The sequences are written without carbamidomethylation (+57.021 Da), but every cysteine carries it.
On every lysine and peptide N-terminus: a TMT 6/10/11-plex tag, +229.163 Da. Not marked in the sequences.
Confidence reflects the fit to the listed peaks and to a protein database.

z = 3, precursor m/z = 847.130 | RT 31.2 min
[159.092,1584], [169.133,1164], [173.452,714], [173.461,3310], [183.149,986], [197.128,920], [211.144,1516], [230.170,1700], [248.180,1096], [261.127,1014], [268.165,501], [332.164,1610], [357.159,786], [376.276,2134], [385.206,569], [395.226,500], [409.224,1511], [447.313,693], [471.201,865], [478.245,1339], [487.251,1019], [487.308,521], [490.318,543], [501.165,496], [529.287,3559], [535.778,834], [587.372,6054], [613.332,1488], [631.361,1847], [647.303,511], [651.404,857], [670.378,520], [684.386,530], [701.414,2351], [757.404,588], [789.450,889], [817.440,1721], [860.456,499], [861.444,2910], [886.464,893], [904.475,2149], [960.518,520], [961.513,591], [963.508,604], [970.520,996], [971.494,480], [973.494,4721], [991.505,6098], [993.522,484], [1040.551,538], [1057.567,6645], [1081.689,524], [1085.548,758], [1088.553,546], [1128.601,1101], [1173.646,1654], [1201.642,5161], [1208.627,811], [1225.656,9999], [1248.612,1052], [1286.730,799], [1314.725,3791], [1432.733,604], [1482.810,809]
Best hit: GLSSGWSSPLLPAPVCNPNK (99%)
Modifications: only the fixed ones | Elemental formula: C108[13C]8H185N27[15N]2O32S | Theoretical neutral mass: 2538.3670 Da | Share of listed intensity explained: 78% | Bond coverage: 16 of 19 | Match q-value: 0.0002 | Protein's organism: Homo sapiens | Residues the ladder does not order: G1-S3, S4-G5
Explained peaks: 159.092 imm. W; 169.133 internal PV-CO; 183.149 internal PL-CO; 197.128 internal PV; 211.144 internal PL; 230.170 whole tag; 268.165 internal APV; 357.159 internal PVC; 376.276 y1; 385.206 internal SSPL; 471.201 internal PVCN; 487.308 b3; 490.318 y2; 529.287 y7 2+; 587.372 y3; 613.332 y9 2+; 631.361 b5; 684.386 y4-NH3; 701.414 y4; 789.450 a6; 817.440 b6; 861.444 y5; 886.464 b7-H2O; 904.475 b7; 960.518 y6; 961.513 y6 isotope; 963.508 a8; 973.494 b8-H2O; 991.505 b8; 1057.567 y7; 1088.553 b9; 1128.601 y8; 1173.646 a10; 1201.642 b10; 1208.627 y9-NH3; 1225.656 y9; 1286.730 a11; 1314.725 b11; 1482.810 b13

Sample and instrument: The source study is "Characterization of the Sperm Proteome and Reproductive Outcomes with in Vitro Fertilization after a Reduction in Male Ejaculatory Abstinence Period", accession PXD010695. Source species: Homo sapiens. Recorded for this sample: material: sperm from semen; clinical group: normal. Protease used: trypsin. Measured on Orbitrap Fusion (HCD).